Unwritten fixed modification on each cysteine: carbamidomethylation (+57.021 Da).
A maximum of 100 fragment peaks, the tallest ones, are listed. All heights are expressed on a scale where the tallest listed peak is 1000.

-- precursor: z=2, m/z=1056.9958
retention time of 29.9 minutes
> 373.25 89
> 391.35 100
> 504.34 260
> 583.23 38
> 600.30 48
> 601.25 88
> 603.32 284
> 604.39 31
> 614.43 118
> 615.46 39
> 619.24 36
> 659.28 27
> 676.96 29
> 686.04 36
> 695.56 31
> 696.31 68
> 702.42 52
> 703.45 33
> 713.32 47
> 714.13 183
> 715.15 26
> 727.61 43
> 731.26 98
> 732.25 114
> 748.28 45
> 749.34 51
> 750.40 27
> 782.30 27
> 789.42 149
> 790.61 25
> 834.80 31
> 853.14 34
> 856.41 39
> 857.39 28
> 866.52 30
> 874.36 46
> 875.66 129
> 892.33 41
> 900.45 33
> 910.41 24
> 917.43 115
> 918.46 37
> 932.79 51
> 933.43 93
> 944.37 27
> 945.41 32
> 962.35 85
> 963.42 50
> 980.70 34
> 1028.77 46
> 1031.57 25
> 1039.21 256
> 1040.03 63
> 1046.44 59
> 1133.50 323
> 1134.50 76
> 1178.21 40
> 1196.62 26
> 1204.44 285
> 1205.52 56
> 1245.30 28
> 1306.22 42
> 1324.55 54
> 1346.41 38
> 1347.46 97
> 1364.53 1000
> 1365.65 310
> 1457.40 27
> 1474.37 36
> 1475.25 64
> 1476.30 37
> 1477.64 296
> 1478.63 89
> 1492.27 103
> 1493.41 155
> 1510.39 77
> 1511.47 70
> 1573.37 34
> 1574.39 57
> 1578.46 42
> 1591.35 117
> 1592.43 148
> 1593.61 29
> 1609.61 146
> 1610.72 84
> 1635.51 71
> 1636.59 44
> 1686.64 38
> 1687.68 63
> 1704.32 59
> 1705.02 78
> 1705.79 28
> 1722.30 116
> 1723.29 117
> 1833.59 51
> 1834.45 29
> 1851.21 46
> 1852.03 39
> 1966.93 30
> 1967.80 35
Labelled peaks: 504.34 (y4), 603.32 (y5 +V), 702.42 (y6 +V), 789.42 (y7 +S), 917.43 (y8 +Q), 1046.44 (y9 +E), 1133.50 (y10 +S), 1204.44 (y11 +A), 1364.53 (y12 +C), 1477.64 (y13 +I), 875.66 (y16²⁺ +NGT), 933.43 (y17²⁺ +D), 749.34 (b7), 1324.55 (b12), 1609.61 (b15 +SVV), 1966.93 (b18 +IED), 900.45 (y8-NH3), 1347.46 (y12-NH3), 619.24 (b6-NH3), 731.26 (b7-H2O), 732.25 (b7-NH3), 892.33 (b8-NH3), 962.35 (b9-H2O), 604.39 (y5 M+1), 750.40 (b7 M+1), 790.61 (y7 M+1), 918.46 (y8 M+1), 1134.50 (y10 M+1), 1205.52 (y11 M+1), 1365.65 (y12 M+1), 1478.63 (y13 M+1), 1610.72 (b15 M+1), 1967.80 (b18 M+1)
Sequences that fit: {"TFDNGTICASEQSVVIEDK": 0.99}
Modifications: only the fixed ones | Molecular formula: C88H141N23O35S | Calculated mass: 2111.9681 Da | Share of listed intensity explained: 54% | Cleavages seen: 13 of 18 | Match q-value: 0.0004 | Organism: Anaerotignum neopropionicum | Order taken from the database: T1-F2, N4-T6, I16-D18

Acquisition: The study covers Acetobacterium wieringae and Anaerotignum neopropionicum DSM 3847. Peptides were generated by digestion with trypsin. Fragmentation was carried out by CID, with LTQ Orbitrap as the instrument. Expect fragment mass errors of up to 0.5 m/z.